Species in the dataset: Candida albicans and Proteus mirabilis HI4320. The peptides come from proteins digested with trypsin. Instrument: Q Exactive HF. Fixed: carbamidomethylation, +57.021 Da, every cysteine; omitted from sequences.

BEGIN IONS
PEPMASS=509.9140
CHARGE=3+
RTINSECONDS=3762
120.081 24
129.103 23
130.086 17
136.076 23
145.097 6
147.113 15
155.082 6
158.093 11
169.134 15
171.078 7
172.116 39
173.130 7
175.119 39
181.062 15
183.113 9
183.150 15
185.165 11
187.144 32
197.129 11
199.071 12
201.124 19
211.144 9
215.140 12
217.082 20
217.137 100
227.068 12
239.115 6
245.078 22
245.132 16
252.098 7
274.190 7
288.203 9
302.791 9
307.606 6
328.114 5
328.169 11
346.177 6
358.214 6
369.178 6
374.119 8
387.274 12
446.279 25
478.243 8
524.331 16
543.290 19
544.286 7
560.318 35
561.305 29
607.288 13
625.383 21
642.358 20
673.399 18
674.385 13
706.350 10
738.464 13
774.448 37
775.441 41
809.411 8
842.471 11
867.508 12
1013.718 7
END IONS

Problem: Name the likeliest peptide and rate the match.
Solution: EDATDEELTHVLR
Chance of being right: 99%
Runners-up: none

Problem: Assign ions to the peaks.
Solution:
  158.09 y1-NH3
  175.12 y1
  217.08 a2
  227.07 b2-H2O
  245.08 b2
  288.20 y2
  387.27 y3
  524.33 y4
  625.38 y5
  738.46 y6
  867.51 y7

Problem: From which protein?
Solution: Glutathione/L-cysteine transport system ATP-binding/permease protein CydC (cydC, B4EV86, Proteus mirabilis), residues 439 to 451.